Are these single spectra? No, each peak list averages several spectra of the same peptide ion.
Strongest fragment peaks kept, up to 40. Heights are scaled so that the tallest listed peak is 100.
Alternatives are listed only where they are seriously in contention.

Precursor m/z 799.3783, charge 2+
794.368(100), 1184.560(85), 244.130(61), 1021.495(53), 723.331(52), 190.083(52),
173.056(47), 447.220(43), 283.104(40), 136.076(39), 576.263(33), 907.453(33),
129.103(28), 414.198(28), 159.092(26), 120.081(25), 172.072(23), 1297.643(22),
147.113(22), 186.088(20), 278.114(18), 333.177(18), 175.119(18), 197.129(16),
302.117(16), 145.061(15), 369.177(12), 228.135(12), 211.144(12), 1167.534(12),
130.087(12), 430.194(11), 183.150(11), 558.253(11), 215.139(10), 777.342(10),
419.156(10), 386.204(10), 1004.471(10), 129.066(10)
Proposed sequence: DGQIYNIAFENGEK [99%]
PTMs: none; Chemical formula: C70H104N18O25; Theoretical neutral mass: 1596.7420 Da; Matched intensity: 76%; Order not fixed by the main ion series: D1-G2, G12-E13
Ions assigned:
794.368(100) <y7>, 1184.560(85) <y10>, 244.130(61) <?>, 1021.495(53) <y9>, 723.331(52) <y6>, 190.083(52) <?>,
173.056(47) <b2>, 447.220(43) <y4>, 283.104(40) <b3-H2O>, 136.076(39) <immonium Y>, 576.263(33) <y5>, 907.453(33) <y8>,
129.103(28) <y1-H2O>, 414.198(28) <b4>, 159.092(26) <?>, 120.081(25) <immonium F>, 172.072(23) <int NG>, 1297.643(22) <y11>,
147.113(22) <y1>, 186.088(20) <int GQ>, 278.114(18) <int YN>, 333.177(18) <y3>, 175.119(18) <?>, 197.129(16) <?>,
302.117(16) <?>, 145.061(15) <a2>, 369.177(12) <?>, 228.135(12) <int NI>, 211.144(12) <?>, 1167.534(12) <y10-NH3>,
130.087(12) <y1-NH3>, 430.194(11) <y4-NH3>, 183.150(11) <?>, 558.253(11) <y5-H2O>, 215.139(10) <?>, 777.342(10) <y7-NH3>,
419.156(10) <?>, 386.204(10) <a4>, 1004.471(10) <?>, 129.066(10) <?>

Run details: The sample was obtained from Escherichia coli. Fragmentation by HCD.